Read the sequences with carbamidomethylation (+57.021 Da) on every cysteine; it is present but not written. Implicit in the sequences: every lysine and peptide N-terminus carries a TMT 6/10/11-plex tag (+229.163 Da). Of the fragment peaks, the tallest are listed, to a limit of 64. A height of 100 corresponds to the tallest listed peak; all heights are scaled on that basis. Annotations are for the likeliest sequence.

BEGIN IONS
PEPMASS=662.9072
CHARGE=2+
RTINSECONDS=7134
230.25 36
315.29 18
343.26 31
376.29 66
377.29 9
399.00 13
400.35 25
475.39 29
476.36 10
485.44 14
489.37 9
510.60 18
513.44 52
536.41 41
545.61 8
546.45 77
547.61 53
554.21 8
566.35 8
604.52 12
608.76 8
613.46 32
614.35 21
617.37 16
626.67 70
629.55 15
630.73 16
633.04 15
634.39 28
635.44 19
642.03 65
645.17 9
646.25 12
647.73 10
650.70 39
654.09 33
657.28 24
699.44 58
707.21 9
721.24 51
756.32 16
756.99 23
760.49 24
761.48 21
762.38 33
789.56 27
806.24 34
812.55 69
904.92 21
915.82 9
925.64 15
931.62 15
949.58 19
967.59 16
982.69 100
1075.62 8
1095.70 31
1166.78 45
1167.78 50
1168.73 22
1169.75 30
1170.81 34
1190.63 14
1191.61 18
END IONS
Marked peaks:
315.29,a1
343.26,b1
376.29,y1
377.29,y1 M+1
400.35,b2
485.44,a3
513.44,b3
536.41,y2
626.67,b4
654.09,precursor-H2O++
699.44,y3
789.56,b5
812.55,y4
925.64,y5
931.62,b6-H2O
949.58,b6
982.69,y6
Peptide candidates:
1. IGILYCK - almost certain, 99%
Molecular formula: C56[13C]8H107N11[15N]2O14S
Monoisotopic mass: 1323.7990 Da
Mass error: +0.6 ppm
Share of listed intensity explained: 37%
From protein: Signal-induced proliferation-associated 1-like protein 2 (SIPA1L2, Q9P2F8)
Protein positions: 609-615
Species: Homo sapiens
Order not fixed by the main ion series: none

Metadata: Source species: Homo sapiens. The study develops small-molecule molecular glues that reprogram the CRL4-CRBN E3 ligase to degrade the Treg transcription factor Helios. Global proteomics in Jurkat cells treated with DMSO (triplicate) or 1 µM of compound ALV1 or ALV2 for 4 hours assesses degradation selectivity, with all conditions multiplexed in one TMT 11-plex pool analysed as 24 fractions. The sample: run type: fraction series; strain: Jurkat; material: cells; health: T-cell acute lymphoblastic leukemia cell line; time: 4 hours; tmt channels: vehicle (DMSO) x3, ALV1 1 µM, ALV2 1 µM; fraction: 16. Protease: trypsin. The measurements used Orbitrap Fusion Lumos as the mass spectrometer and CID for fragmentation. Low-resolution MS/MS; allow 0.5 m/z on fragment masses.